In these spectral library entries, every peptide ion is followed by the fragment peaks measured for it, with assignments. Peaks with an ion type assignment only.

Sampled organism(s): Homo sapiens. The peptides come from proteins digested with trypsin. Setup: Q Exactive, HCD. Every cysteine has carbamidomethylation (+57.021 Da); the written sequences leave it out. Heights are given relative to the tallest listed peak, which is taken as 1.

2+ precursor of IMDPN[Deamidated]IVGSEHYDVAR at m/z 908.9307
175.12 : 0.08 y1+
213.09 : 0.25 int. DP
217.14 : 0.17 a2+
245.13 : 0.06 b2+
246.16 : 0.05 y2+
326.17 : 0.28 int. PN[Deamidated]I
328.11 : 0.23 int. DPN[Deamidated]
345.22 : 0.18 y3+
360.16 : 0.14 b3+
425.24 : 0.10 int. PN[Deamidated]IV
441.20 : 0.09 int. DPN[Deamidated]I
460.25 : 0.06 y4+
517.24 : 0.04 y9++
566.77 : 0.07 y10++
572.24 : 0.11 b5+
623.31 : 0.19 y5+
680.83 : 0.04 y12++
685.32 : 0.12 b6+
729.35 : 0.50 y13++
760.37 : 0.17 y6+
784.39 : 0.04 b7+
786.86 : 0.09 y14++
787.37 : 0.10 y14++ isotope
889.41 : 0.08 y7+
976.44 : 0.17 y8+
1033.47 : 1.00 y9+
1132.53 : 0.66 y10+
1245.62 : 0.14 y11+
1360.65 : 0.08 y12+
1457.70 : 0.23 y13+
1572.73 : 0.10 y14+
Match confidence: 0.99

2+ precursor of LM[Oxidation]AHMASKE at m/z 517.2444
110.07 : 0.98 imm(H)
148.06 : 0.76 y1+
197.13 : 0.42 b2-CH4SO+
209.10 : 0.78 y4-NH3++
261.13 : 0.53 b2+
276.15 : 0.34 y2+
340.14 : 0.32 int. AHM
351.66 : 0.33 y6++
411.18 : 0.38 int. AHMA
428.70 : 0.35 y8-CH4SO++
460.70 : 0.39 y8++
469.22 : 0.29 b4+
485.24 : 0.78 precursor-CH4SO++
565.26 : 0.40 y5+
600.26 : 0.35 b5+
671.30 : 0.42 b6+
694.33 : 0.28 b7-CH4SO+
702.32 : 0.53 y6+
740.32 : 0.31 b7-H2O+
758.33 : 0.51 b7+
773.36 : 1.00 y7+
Match confidence: 0.99

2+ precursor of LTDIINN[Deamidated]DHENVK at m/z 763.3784
129.10 : 0.21 y1-H2O+
130.09 : 0.07 y1-NH3+
147.11 : 0.14 y1+
187.14 : 0.18 a2+
197.13 : 0.10 b2-H2O+
199.18 : 0.07 int. II-CO
201.12 : 0.22 int. DI-CO
215.14 : 0.18 b2+
227.17 : 0.07 int. II
229.12 : 0.10 int. DI
312.15 : 0.45 b3-H2O+
330.17 : 1.00 b3+
360.22 : 0.10 y3+
415.25 : 0.42 a4+
443.25 : 0.36 b4+
489.27 : 0.08 y4+
542.26 : 0.10 y9++
626.32 : 0.30 y5+
741.35 : 0.29 y6+
856.38 : 0.46 y7+
952.41 : 0.10 y8-H2O+
953.39 : 0.20 y8-NH3+
970.42 : 0.99 y8+
1065.49 : 0.08 y9-H2O+
1066.48 : 0.12 y9-NH3+
1083.50 : 0.69 y9+
1196.59 : 0.10 y10+
1311.62 : 0.19 y11+
Match confidence: 0.99

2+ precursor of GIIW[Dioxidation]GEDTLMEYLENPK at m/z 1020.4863
143.12 : 0.56 a2+
147.11 : 0.11 y1+
171.11 : 0.46 b2+
226.15 : 0.13 y2-H2O+
244.17 : 0.73 y2+
276.10 : 0.11 int. W[Dioxidation]G
284.20 : 0.30 b3+
332.16 : 0.42 int. IW[Dioxidation]
341.18 : 0.20 y3-NH3+
358.21 : 0.61 y3+
389.18 : 0.15 int. IW[Dioxidation]G
405.14 : 0.13 int. W[Dioxidation]GE
469.24 : 0.10 y4-H2O+
487.25 : 0.41 y4+
502.27 : 0.11 b4+
518.22 : 0.09 int. IW[Dioxidation]GE
520.17 : 0.15 int. W[Dioxidation]GED
600.33 : 0.52 y5+
763.40 : 0.66 y6+
892.44 : 0.60 y7+
1023.48 : 1.00 y8+
1136.56 : 0.47 y9+
1237.61 : 0.40 y10+
1352.64 : 0.58 y11+
1481.68 : 0.21 y12+
1538.70 : 0.70 y13+
1739.75 : 0.21 y14-NH3+
1756.77 : 0.19 y14+
Match confidence: 0.90